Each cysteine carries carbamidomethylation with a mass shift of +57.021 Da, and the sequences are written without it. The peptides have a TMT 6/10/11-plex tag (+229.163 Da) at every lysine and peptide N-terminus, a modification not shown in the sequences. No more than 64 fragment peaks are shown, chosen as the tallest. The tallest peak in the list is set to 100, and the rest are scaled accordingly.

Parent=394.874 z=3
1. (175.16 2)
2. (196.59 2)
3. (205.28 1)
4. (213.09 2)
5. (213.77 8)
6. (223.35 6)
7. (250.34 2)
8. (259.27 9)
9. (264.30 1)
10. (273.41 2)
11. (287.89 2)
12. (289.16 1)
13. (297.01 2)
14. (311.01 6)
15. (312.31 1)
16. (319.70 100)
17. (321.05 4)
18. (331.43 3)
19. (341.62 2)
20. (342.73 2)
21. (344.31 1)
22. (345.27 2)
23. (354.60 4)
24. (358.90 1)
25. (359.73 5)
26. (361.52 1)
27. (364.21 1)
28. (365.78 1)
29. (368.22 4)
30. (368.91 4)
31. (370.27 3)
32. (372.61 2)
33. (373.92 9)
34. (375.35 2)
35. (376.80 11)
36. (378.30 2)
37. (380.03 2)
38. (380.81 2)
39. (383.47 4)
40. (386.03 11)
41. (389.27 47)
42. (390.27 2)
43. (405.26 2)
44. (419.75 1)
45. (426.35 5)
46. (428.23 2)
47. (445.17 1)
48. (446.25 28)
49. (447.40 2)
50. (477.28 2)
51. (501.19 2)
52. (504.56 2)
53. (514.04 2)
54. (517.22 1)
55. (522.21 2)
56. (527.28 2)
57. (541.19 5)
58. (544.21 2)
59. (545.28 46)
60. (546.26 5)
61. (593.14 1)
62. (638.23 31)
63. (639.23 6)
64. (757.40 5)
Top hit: DTVPDNHR, 0.99
Calculated mass: 1181.5992 Da
Cleavages seen: 4 of 7
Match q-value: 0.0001
From protein: Fibroblast growth factor receptor substrate 2 (Frs2, Q8C180)
Organism: Mus musculus
Order not fixed by the main ion series: D1-T2, N6-R8
Peaks accounted for: y3^2 or y5^3 = 213.77, y5^2 = 319.70, y3 = 426.35, b2-H2O = 428.23, b2 = 446.25, b2 13C = 447.40, y4 = 541.19, b3 = 545.28, b3 13C = 546.26, y5 = 638.23, y5 13C = 639.23, b5 = 757.40

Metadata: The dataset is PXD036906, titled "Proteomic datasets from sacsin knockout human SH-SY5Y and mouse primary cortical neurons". The biological source of the sample is Mus musculus. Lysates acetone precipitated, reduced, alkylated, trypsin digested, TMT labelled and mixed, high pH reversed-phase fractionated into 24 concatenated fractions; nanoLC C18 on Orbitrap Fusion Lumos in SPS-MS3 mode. Enzymatic digestion was performed using trypsin. Fragmentation technique: CID. Fragment tolerance: 0.5 m/z.